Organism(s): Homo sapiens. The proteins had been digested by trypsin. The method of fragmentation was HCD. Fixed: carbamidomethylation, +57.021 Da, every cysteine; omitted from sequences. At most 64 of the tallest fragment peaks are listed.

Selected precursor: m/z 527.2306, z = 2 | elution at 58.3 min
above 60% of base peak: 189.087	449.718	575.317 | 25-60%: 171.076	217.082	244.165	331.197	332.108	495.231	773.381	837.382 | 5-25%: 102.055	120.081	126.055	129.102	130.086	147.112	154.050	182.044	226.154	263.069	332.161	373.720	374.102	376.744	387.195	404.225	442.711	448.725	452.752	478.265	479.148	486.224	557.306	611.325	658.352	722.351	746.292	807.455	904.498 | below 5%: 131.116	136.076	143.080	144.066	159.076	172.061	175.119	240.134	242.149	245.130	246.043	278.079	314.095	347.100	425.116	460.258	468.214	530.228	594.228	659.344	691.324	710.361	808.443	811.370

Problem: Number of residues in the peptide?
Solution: 9 amino acid residues.

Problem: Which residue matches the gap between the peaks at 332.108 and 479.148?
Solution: For a gap of 147.040, the match is methionine (M) with oxidation, with residue mass 147.035.

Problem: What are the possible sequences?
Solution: SEDM[+15.9949]PFSPK
Est. probability: 0.99
Competing matches: -

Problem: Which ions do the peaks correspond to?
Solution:
| m/z | ion |
|---|---|
| 147.11 | y1 |
| 244.17 | y2 |
| 331.20 | y3 |
| 478.27 | y4 |
| 575.32 | y5 |
| 722.35 | y6 |
| 837.38 | y7 |
| 217.08 | b2 |
| 332.11 | b3 |
| 479.15 | b4 |
| 129.10 | y1-H2O |
| 130.09 | y1-NH3 |
| 226.15 | y2-H2O |
| 460.26 | y4-H2O |
| 557.31 | y5-H2O |
| 658.35 | y6-CH4SO |
| 773.38 | y7-CH4SO |
| 314.10 | b3-H2O |
| 189.09 | a2 |
| 495.23 | prec-CH4SO^2 |
| 245.13 | PF internal |
| 263.07 | DM[+15.9949] internal |
| 332.16 | PFS internal |
| 102.06 | imm(E) |
| 120.08 | imm(F) |

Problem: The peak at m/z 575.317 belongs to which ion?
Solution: m/z 575.317 is assigned as y5, that is, the last 5 residues (PFSPK), charge 1+.